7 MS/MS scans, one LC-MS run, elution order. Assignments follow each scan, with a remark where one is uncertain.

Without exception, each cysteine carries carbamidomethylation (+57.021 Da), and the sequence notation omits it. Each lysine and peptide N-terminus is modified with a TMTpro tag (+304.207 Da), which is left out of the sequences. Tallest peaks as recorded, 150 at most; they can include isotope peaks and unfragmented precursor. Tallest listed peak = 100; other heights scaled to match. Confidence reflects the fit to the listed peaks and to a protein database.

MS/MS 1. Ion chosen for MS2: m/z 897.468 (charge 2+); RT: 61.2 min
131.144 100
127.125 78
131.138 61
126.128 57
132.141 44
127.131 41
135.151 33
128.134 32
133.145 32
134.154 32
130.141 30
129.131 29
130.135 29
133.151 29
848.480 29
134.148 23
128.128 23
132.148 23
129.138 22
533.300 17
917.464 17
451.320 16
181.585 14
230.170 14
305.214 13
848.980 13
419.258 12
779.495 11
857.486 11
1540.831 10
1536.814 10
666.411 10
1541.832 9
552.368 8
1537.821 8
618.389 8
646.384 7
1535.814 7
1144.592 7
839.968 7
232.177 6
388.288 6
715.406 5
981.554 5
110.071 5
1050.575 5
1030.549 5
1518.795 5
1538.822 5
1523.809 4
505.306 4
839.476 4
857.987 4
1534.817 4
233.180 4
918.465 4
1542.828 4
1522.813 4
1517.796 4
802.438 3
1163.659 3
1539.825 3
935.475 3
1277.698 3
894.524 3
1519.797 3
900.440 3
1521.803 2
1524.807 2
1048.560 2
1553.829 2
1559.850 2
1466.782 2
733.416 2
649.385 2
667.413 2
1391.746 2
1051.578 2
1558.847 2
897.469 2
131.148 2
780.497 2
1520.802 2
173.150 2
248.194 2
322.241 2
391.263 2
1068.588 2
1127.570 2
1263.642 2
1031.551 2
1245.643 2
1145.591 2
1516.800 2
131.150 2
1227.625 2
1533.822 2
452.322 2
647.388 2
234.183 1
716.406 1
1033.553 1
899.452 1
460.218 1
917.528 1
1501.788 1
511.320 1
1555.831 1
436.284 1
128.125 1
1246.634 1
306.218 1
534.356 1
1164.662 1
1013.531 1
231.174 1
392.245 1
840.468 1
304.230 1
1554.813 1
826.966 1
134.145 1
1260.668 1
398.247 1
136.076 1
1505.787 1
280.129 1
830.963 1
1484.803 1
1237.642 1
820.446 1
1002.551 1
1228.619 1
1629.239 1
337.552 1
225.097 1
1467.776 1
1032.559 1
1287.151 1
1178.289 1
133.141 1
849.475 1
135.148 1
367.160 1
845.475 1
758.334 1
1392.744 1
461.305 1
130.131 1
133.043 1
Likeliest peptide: NNIS[Phospho]SDINTK
Conf.: 0.75
Could also be: NNISS[Phospho]DINTK 0.25
These differ only in where the modification sits.
Organism: Plasmodium falciparum
Assigned peaks (best match): 451.320 y1 +K, 552.368 y2 +T, 666.411 y3 +N, 779.495 y4 +I, 894.524 y5 +D, 981.554 y6 +S, 419.258 b1 +N, 533.300 b2 +N, 646.384 b3 +I, 534.356 y2-H2O, 649.385 y3-NH3, 1050.575 y7-H3PO4, 1163.659 y8-H3PO4, 1277.698 y9-H3PO4, 715.406 b4-H3PO4, 802.438 b5-H3PO4, 917.464 b6-H3PO4, 1030.549 b7-H3PO4, 1144.592 b8-H3PO4, 1245.643 b9-H3PO4, 391.263 a1, 505.306 a2, 618.389 a3, 848.480 precursor-H3PO4^2+, 897.469 precursor^2+, 305.214 whole tag, 126.128 tag reporter, 127.125 tag reporter, 127.131 tag reporter, 128.125 tag reporter, 128.128 tag reporter, 128.134 tag reporter, 129.131 tag reporter, 129.138 tag reporter, 130.131 tag reporter, 130.135 tag reporter, 130.141 tag reporter, 131.138 tag reporter, 131.144 tag reporter, 131.148 tag reporter, 131.150 tag reporter, 132.141 tag reporter, 132.148 tag reporter, 133.141 tag reporter, 133.145 tag reporter, 133.151 tag reporter, 134.145 tag reporter, 134.148 tag reporter, 134.154 tag reporter, 135.148 tag reporter, 135.151 tag reporter, 306.218 whole tag 13C, 452.322 y1 13C, 647.388 b3 13C, 667.413 y3 13C, 716.406 b4-H3PO4 13C, 780.497 y4 13C, 848.980 precursor-H3PO4^2+ 13C, 849.475 precursor-H3PO4^2+ 13C2, 918.465 b6-H3PO4 13C, 1031.551 b7-H3PO4 13C, 1032.559 b7-H3PO4 13C2, 1051.578 y7-H3PO4 13C, 1145.591 b8-H3PO4 13C, 1164.662 y8-H3PO4 13C

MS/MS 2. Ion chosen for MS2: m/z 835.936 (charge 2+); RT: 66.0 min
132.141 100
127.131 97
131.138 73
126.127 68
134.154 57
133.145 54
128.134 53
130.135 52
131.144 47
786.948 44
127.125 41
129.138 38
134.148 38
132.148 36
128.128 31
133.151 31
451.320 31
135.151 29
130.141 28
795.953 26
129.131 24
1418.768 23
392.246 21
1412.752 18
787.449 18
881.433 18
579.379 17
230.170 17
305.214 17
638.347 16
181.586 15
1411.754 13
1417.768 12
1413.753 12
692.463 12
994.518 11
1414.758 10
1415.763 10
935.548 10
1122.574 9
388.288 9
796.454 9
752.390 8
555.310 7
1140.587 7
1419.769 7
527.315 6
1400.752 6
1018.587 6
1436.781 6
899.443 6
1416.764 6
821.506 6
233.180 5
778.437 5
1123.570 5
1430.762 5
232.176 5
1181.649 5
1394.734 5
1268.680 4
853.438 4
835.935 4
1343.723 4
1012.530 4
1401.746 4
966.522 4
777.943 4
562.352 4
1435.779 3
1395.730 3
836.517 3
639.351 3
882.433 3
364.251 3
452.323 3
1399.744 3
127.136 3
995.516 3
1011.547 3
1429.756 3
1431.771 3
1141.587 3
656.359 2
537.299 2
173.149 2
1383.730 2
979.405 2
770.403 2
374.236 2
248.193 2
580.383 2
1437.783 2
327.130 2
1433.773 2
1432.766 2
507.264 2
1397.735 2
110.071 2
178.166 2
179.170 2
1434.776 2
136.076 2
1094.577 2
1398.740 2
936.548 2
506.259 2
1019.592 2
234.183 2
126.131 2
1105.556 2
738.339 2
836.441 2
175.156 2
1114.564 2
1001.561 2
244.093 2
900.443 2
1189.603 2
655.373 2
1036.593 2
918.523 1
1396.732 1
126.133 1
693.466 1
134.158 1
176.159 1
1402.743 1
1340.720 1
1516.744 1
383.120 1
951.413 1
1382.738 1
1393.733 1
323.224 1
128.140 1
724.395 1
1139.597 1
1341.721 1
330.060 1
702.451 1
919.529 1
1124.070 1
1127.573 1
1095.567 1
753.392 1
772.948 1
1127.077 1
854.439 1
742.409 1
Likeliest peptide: SYT[Phospho]NELQK
Conf.: 0.99
Could also be: n/a
Organism: Plasmodium falciparum
Assigned peaks: 451.320 y1 +K, 579.379 y2 +Q, 692.463 y3 +L, 821.506 y4 +E, 935.548 y5 +N, 392.246 b1 +S, 555.310 b2 +Y, 979.405 b5 +T[Phospho]NE, 562.352 y2-NH3, 918.523 y5-NH3, 1018.587 y6-H3PO4, 1181.649 y7-H3PO4, 537.299 b2-H2O, 638.347 b3-H3PO4, 752.390 b4-H3PO4, 881.433 b5-H3PO4, 994.518 b6-H3PO4, 1122.574 b7-H3PO4, 364.251 a1, 527.315 a2, 951.413 a5, 786.948 precursor-H3PO4^2+, 835.935 precursor^2+, 244.093 int. NE, 136.076 Imm-Y, 305.214 whole tag, 126.127 tag reporter, 126.131 tag reporter, 126.133 tag reporter, 127.125 tag reporter, 127.131 tag reporter, 127.136 tag reporter, 128.128 tag reporter, 128.134 tag reporter, 128.140 tag reporter, 129.131 tag reporter, 129.138 tag reporter, 130.135 tag reporter, 130.141 tag reporter, 131.138 tag reporter, 131.144 tag reporter, 132.141 tag reporter, 132.148 tag reporter, 133.145 tag reporter, 133.151 tag reporter, 134.148 tag reporter, 134.154 tag reporter, 134.158 tag reporter, 135.151 tag reporter, 452.323 y1 13C, 580.383 y2 13C, 639.351 b3-H3PO4 13C, 693.466 y3 13C, 753.392 b4-H3PO4 13C, 787.449 precursor-H3PO4^2+ 13C, 836.441 precursor^2+ 13C, 882.433 b5-H3PO4 13C, 919.529 y5-NH3 13C, 936.548 y5 13C, 995.516 b6-H3PO4 13C, 1019.592 y6-H3PO4 13C, 1123.570 b7-H3PO4 13C

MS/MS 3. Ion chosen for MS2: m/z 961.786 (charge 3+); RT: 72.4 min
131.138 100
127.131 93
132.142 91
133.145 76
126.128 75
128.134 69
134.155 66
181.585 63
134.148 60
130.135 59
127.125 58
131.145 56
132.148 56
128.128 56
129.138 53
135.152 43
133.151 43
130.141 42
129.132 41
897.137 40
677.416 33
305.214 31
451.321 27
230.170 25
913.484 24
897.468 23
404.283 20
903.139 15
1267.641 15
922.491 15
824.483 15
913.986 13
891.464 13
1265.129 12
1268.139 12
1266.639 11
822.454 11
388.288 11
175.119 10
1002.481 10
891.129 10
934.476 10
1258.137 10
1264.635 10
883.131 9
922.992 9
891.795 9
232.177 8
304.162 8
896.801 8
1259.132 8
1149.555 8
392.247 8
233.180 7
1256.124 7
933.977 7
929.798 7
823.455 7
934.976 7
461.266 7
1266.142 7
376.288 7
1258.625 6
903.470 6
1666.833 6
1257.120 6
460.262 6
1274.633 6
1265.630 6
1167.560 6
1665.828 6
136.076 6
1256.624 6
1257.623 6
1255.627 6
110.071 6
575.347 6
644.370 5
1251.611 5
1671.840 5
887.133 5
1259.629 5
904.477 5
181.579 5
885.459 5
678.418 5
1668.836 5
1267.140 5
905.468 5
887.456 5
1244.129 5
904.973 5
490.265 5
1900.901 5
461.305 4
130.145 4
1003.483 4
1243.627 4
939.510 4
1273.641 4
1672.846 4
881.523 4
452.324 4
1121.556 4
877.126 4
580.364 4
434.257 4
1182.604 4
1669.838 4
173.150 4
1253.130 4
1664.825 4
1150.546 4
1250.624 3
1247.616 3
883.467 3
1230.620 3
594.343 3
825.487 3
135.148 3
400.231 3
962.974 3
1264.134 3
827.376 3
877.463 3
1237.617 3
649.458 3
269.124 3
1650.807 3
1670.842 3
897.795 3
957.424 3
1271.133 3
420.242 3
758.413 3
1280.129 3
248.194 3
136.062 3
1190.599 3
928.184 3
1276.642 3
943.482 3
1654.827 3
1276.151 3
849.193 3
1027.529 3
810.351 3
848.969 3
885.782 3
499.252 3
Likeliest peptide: STTLDS[Phospho]LYNKESS[Phospho]NDRER
Conf.: 0.25
Could also be: STTLDS[Phospho]LYNKES[Phospho]SNDRER 0.25; STTLDS[Phospho]LY[Phospho]NKESSNDRER 0.20; STTLDSLY[Phospho]NKESS[Phospho]NDRER 0.05
These differ only in where the modification sits.
Assigned peaks (best match): 175.119 y1 +R, 304.162 y2 +E, 460.262 y3 +R, 392.247 b1 +S, 594.343 b3 +TT, 822.454 b5 +LD, 136.076 Imm-Y, 305.214 whole tag, 126.128 tag reporter, 127.125 tag reporter, 127.131 tag reporter, 128.128 tag reporter, 128.134 tag reporter, 129.132 tag reporter, 129.138 tag reporter, 130.135 tag reporter, 130.141 tag reporter, 130.145 tag reporter, 131.138 tag reporter, 131.145 tag reporter, 132.142 tag reporter, 132.148 tag reporter, 133.145 tag reporter, 133.151 tag reporter, 134.148 tag reporter, 134.155 tag reporter, 135.148 tag reporter, 135.152 tag reporter, 823.455 b5 13C

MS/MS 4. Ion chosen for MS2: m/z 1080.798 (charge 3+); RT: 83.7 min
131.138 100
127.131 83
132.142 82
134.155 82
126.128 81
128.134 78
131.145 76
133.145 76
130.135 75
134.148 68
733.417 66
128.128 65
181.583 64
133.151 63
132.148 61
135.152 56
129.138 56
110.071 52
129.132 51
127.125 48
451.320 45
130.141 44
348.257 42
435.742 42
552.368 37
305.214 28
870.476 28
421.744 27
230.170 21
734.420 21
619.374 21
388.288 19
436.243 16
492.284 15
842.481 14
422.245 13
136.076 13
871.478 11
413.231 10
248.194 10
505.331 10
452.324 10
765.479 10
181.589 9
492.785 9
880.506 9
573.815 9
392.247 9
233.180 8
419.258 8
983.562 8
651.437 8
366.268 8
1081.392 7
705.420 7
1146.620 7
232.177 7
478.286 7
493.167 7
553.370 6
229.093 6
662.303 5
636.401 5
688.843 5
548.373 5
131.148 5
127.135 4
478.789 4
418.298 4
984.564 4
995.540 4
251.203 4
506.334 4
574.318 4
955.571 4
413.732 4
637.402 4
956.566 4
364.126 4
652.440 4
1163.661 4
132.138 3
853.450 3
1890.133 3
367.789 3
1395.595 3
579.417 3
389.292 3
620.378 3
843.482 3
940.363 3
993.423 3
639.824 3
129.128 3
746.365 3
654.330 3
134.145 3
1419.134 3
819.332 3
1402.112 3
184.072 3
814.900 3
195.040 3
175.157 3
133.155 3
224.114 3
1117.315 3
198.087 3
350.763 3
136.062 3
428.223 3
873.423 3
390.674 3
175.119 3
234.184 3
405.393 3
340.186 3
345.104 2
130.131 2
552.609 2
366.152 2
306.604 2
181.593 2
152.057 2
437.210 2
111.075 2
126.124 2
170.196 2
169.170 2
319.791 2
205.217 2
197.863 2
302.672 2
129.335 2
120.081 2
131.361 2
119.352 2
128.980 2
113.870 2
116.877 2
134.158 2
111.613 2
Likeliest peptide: SLNNHIYCS[Phospho]MSES[Phospho]EEDDNVTK
Conf.: 0.40
Could also be: SLNNHIYCSMS[Phospho]ES[Phospho]EEDDNVTK 0.35; SLNNHIYCS[Phospho]MS[Phospho]ESEEDDNVTK 0.20
These differ only in where the modification sits.
Organism: Plasmodium falciparum
Assigned peaks (best match): 451.320 y1 +K, 552.368 y2 +T, 651.437 y3 +V, 765.479 y4 +N, 880.506 y5 +D, 995.540 y6 +D, 392.247 b1 +S, 505.331 b2 +L, 619.374 b3 +N, 733.417 b4 +N, 870.476 b5 +H, 435.742 b5^2+, 983.562 b6 +I, 492.284 b6^2+, 1146.620 b7 +Y, 573.815 b7^2+, 853.450 b5-NH3, 705.420 a4, 842.481 a5, 955.571 a6, 229.093 int. NN, 345.104 int. DDN, 366.152 int. NNH, 110.071 Imm-H, 136.076 Imm-Y, 305.214 whole tag, 126.124 tag reporter, 126.128 tag reporter, 127.125 tag reporter, 127.131 tag reporter, 127.135 tag reporter, 128.128 tag reporter, 128.134 tag reporter, 129.128 tag reporter, 129.132 tag reporter, 129.138 tag reporter, 130.131 tag reporter, 130.135 tag reporter, 130.141 tag reporter, 131.138 tag reporter, 131.145 tag reporter, 131.148 tag reporter, 132.138 tag reporter, 132.142 tag reporter, 132.148 tag reporter, 133.145 tag reporter, 133.151 tag reporter, 133.155 tag reporter, 134.145 tag reporter, 134.148 tag reporter, 134.155 tag reporter, 134.158 tag reporter, 135.152 tag reporter, 111.075 Imm-H 13C, 436.243 b5^2+ 13C, 452.324 y1 13C, 492.785 b6^2+ 13C, 506.334 b2 13C, 553.370 y2 13C, 574.318 b7^2+ 13C, 620.378 b3 13C, 652.440 y3 13C, 734.420 b4 13C, 843.482 a5 13C, 871.478 b5 13C, 956.566 a6 13C, 984.564 b6 13C

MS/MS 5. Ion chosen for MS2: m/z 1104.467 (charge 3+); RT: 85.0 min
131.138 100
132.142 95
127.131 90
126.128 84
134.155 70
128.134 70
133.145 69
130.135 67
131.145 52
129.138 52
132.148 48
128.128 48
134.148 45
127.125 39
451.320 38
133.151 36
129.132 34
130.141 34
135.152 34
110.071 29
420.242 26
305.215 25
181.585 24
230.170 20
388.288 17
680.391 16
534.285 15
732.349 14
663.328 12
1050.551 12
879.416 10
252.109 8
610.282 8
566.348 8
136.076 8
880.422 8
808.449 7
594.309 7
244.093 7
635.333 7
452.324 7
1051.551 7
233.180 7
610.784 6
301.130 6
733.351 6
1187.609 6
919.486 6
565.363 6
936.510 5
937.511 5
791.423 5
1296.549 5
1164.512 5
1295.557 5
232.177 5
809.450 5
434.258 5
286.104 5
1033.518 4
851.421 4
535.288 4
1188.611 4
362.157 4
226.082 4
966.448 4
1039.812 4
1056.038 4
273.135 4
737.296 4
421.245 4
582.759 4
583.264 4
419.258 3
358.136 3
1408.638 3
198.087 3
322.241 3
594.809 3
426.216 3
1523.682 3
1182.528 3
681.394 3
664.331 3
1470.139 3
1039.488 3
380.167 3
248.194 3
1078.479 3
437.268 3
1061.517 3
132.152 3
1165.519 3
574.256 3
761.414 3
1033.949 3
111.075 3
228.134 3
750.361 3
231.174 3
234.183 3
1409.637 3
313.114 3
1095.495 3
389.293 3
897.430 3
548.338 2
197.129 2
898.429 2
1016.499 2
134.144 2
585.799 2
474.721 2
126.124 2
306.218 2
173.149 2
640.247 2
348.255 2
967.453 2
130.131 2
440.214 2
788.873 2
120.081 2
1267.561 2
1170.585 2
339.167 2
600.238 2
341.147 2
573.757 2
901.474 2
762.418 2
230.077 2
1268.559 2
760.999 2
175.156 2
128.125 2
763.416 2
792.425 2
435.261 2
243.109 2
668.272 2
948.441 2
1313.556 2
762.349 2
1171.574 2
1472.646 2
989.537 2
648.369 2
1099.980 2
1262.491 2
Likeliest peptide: DNESFS[Phospho]ESMLNENY[Phospho]HNQQNDK
Conf.: 0.65
Could also be: DNESFS[Phospho]ES[Phospho]MLNENYHNQQNDK 0.25
These differ only in where the modification sits.
Organism: Plasmodium falciparum
Assigned peaks (best match): 451.320 y1 +K, 566.348 y2 +D, 680.391 y3 +N, 808.449 y4 +Q, 936.510 y5 +Q, 1050.551 y6 +N, 1187.609 y7 +H, 594.309 y7^2+, 420.242 b1 +D, 534.285 b2 +N, 663.328 b3 +E, 750.361 b4 +S, 897.430 b5 +F, 548.338 y2-H2O, 791.423 y4-NH3, 919.486 y5-NH3, 1033.518 y6-NH3, 1170.585 y7-NH3, 585.799 y7-NH3^2+, 732.349 b4-H2O, 879.416 b5-H2O, 966.448 b6-H3PO4, 1095.495 b7-H3PO4, 1182.528 b8-H3PO4, 1262.491 b8-H2O, 1313.556 b9-H3PO4, 635.333 a3, 226.082 int. NE-H2O, 228.134 int. LN, 230.077 int. ND, 243.109 int. NQ, 244.093 int. NE, 252.109 int. HN, 358.136 int. NEN, 380.167 int. HNQ, 110.071 Imm-H, 120.081 Imm-F, 136.076 Imm-Y, 305.215 whole tag, 126.124 tag reporter, 126.128 tag reporter, 127.125 tag reporter, 127.131 tag reporter, 128.125 tag reporter, 128.128 tag reporter, 128.134 tag reporter, 129.132 tag reporter, 129.138 tag reporter, 130.131 tag reporter, 130.135 tag reporter, 130.141 tag reporter, 131.138 tag reporter, 131.145 tag reporter, 132.142 tag reporter, 132.148 tag reporter, 132.152 tag reporter, 133.145 tag reporter, 133.151 tag reporter, 134.144 tag reporter, 134.148 tag reporter, 134.155 tag reporter, 135.152 tag reporter, 111.075 Imm-H 13C, 306.218 whole tag 13C, 421.245 b1 13C, 452.324 y1 13C, 535.288 b2 13C, 594.809 y7^2+ 13C, 664.331 b3 13C, 681.394 y3 13C, 733.351 b4-H2O 13C, 792.425 y4-NH3 13C, 809.450 y4 13C, 880.422 b5-H2O 13C, 898.429 b5 13C, 937.511 y5 13C, 967.453 b6-H3PO4 13C, 1051.551 y6 13C, 1188.611 y7 13C

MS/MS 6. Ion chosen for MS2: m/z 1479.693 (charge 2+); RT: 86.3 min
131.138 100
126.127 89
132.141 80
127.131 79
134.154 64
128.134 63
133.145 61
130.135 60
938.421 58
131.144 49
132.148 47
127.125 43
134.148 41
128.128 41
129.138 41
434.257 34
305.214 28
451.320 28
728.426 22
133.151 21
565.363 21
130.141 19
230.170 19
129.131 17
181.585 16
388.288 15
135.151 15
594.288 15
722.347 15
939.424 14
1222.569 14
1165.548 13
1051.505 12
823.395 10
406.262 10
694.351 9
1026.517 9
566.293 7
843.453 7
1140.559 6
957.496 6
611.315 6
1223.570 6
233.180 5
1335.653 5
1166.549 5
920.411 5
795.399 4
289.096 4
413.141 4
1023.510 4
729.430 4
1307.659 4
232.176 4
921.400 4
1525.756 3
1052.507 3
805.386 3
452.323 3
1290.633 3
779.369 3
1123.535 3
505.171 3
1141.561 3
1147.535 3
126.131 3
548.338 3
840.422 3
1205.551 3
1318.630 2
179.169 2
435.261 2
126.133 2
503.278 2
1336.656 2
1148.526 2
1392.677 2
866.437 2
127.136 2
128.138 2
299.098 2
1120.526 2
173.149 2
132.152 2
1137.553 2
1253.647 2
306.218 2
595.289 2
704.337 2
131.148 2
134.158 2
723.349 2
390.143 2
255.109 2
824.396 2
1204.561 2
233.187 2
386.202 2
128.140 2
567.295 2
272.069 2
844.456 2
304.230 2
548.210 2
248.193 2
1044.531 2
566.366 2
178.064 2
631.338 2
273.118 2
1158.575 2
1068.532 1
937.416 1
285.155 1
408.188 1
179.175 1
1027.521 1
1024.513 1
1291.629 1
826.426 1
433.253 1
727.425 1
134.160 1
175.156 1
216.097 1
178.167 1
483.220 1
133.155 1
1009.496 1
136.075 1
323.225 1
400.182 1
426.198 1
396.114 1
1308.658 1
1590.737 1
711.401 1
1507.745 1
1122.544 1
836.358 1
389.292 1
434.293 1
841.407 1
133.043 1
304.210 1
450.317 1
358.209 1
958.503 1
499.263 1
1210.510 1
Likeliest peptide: ECQTDLNGIGTNLNS[Phospho]NDYNK
Conf.: 0.85
Could also be: ECQTDLNGIGT[Phospho]NLNSNDYNK 0.15
These differ only in where the modification sits.
Organism: Plasmodium falciparum
Assigned peaks (best match): 451.320 y1 +K, 565.363 y2 +N, 728.426 y3 +Y, 843.453 y4 +D, 957.496 y5 +N, 434.257 b1 +E, 594.288 b2 +C, 722.347 b3 +Q, 823.395 b4 +T, 938.421 b5 +D, 1051.505 b6 +L, 1165.548 b7 +N, 1222.569 b8 +G, 1335.653 b9 +I, 1392.677 b10 +G, 434.293 y1-NH3, 548.338 y2-NH3, 711.401 y3-NH3, 826.426 y4-NH3, 1026.517 y6-H3PO4, 1140.559 y7-H3PO4, 1253.647 y8-H3PO4, 1525.756 y11-H3PO4, 704.337 b3-H2O, 805.386 b4-H2O, 920.411 b5-H2O, 921.400 b5-NH3, 1147.535 b7-H2O, 1204.561 b8-H2O, 1205.551 b8-NH3, 1318.630 b9-NH3, 1590.737 b12-NH3, 406.262 a1, 566.293 a2, 694.351 a3, 795.399 a4, 1023.510 a6, 1137.553 a7, 1307.659 a9, 216.097 int. TN, 255.109 int. GTN-H2O, 273.118 int. GTN, 285.155 int. LNG, 289.096 int. CQ, 386.202 int. IGTN, 390.143 int. CQT, 400.182 int. DLNG, 505.171 int. CQTD, 133.043 Imm-C(cam), 136.075 Imm-Y, 305.214 whole tag, 126.127 tag reporter, 126.131 tag reporter, 126.133 tag reporter, 127.125 tag reporter, 127.131 tag reporter, 127.136 tag reporter, 128.128 tag reporter, 128.134 tag reporter, 128.138 tag reporter, 128.140 tag reporter, 129.131 tag reporter, 129.138 tag reporter, 130.135 tag reporter, 130.141 tag reporter, 131.138 tag reporter, 131.144 tag reporter, 131.148 tag reporter, 132.141 tag reporter, 132.148 tag reporter, 132.152 tag reporter, 133.145 tag reporter, 133.151 tag reporter, 133.155 tag reporter, 134.148 tag reporter, 134.154 tag reporter, 134.158 tag reporter, 134.160 tag reporter, 135.151 tag reporter, 306.218 whole tag 13C, 435.261 b1 13C, 452.323 y1 13C, 566.366 y2 13C, 567.295 a2 13C, 595.289 b2 13C, 723.349 b3 13C, 729.430 y3 13C, 824.396 b4 13C, 844.456 y4 13C, 939.424 b5 13C, 958.503 y5 13C, 1024.513 a6 13C, 1027.521 y6-H3PO4 13C, 1052.507 b6 13C, 1141.561 y7-H3PO4 13C, 1166.549 b7 13C, 1223.570 b8 13C, 1308.658 a9 13C, 1336.656 b9 13C

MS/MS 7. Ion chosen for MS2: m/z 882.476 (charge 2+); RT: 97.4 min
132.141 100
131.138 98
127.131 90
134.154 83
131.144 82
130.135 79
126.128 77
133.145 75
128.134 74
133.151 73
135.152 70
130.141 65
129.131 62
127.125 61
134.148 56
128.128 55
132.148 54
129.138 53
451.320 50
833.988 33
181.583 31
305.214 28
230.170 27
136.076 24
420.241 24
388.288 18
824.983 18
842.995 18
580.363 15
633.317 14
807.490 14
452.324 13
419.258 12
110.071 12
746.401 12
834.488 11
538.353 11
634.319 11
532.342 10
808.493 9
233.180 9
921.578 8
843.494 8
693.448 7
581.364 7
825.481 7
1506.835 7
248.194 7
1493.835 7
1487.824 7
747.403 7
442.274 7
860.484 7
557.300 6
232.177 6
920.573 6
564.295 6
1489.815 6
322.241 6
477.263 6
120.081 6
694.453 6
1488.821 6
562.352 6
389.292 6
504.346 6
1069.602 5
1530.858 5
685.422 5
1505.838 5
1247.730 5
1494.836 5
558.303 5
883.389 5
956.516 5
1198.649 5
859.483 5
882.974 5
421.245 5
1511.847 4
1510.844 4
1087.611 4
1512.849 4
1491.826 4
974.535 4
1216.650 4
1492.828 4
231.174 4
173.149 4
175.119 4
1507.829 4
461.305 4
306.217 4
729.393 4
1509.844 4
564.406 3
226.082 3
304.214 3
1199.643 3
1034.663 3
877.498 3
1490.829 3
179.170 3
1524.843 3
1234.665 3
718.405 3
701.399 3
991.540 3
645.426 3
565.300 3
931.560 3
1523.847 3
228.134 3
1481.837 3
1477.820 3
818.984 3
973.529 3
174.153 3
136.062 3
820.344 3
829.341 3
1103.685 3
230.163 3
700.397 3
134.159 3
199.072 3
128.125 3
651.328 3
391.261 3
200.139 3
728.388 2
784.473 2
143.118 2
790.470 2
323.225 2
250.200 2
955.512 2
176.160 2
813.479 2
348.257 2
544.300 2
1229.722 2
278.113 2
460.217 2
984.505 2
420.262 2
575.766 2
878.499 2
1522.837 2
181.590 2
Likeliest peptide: DGSS[Phospho]ILNIEK
Conf.: 0.98
Could also be: n/a
Organism: Plasmodium falciparum
Assigned peaks: 451.320 y1 +K, 580.363 y2 +E, 693.448 y3 +I, 807.490 y4 +N, 920.573 y5 +L, 420.241 b1 +D, 477.263 b2 +G, 564.295 b3 +S, 562.352 y2-H2O, 790.470 y4-NH3, 633.317 b4-H3PO4, 746.401 b5-H3PO4, 859.483 b6-H3PO4, 973.529 b7-H3PO4, 305.214 whole tag, 126.128 tag reporter, 127.125 tag reporter, 127.131 tag reporter, 128.125 tag reporter, 128.128 tag reporter, 128.134 tag reporter, 129.131 tag reporter, 129.138 tag reporter, 130.135 tag reporter, 130.141 tag reporter, 131.138 tag reporter, 131.144 tag reporter, 132.141 tag reporter, 132.148 tag reporter, 133.145 tag reporter, 133.151 tag reporter, 134.148 tag reporter, 134.154 tag reporter, 134.159 tag reporter, 135.152 tag reporter, 306.217 whole tag 13C, 421.245 b1 13C, 452.324 y1 13C, 565.300 b3 13C, 581.364 y2 13C, 634.319 b4-H3PO4 13C, 694.453 y3 13C, 747.403 b5-H3PO4 13C, 808.493 y4 13C

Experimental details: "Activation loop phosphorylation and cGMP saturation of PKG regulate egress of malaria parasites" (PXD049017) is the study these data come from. Taxonomy: Plasmodium falciparum 3D7. Conditions of this sample: strain: 3D7; material: schizonts; treatment: compound 2 for 2 h then washout for 15 min; extract: phosphopeptides (SMOAC TiO2 and Fe-NTA), high pH reversed-phase fraction; tmt mix: PKG-GFP control, pkg T695A and pkg T695E lines (rapamycin treated), 3 biological x 2 technical replicates; fraction: 4. Proteins were subjected to digestion with trypsin. Instrument: Orbitrap Eclipse, HCD.